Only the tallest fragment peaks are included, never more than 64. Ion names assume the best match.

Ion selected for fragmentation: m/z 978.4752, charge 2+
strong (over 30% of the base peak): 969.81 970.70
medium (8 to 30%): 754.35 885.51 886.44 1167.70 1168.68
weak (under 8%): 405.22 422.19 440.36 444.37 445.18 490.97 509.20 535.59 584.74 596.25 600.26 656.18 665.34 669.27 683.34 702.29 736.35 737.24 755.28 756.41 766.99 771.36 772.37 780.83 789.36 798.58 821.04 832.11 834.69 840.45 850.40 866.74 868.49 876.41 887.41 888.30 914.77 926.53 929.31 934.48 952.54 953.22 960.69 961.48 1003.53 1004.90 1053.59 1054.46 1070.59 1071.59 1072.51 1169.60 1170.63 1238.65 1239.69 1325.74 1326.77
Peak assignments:
440.36	b5-NH3
444.37	y4
683.34	y7-H2O
772.37	b9-NH3
789.36	b9
885.51	y9
886.44	b10
887.41	b10+i
926.53	b11-NH3
969.81	precursor-H2O(2+)
1054.46	b12-NH3
1070.59	y11
1071.59	b12
1072.51	b12+i
1167.70	y12
1168.68	y12+i
1325.74	y14
1326.77	y14+i
Best hit: QPGSSSSSAPGQPSTGVARPT
ID confidence: probable, 90%
Monoisotopic mass: 1954.9344 Da | Precursor error: +0.7 ppm | Share of listed intensity explained: 55% | From protein: Protein SPT2 homolog (SPTY2D1, Q68D10) | Protein positions: 370-390 | Protein's organism: Homo sapiens | Neutral mass: 1954.936 Da | Order taken from the database: Q1-S7, S8-A9, G11-Q12, P13-V17, A18-T21

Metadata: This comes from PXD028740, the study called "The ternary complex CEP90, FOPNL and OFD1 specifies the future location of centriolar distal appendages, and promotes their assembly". This one is from Homo sapiens. Sample conditions: strain: HEK293 Flp-In T-REx; material: centrosome-nucleus complexes; extract: streptavidin pull-down (BioID). The proteins underwent trypsin digestion. Run on Orbitrap Fusion, fragmented with CID. Fragment m/z values are accurate only to about 0.5.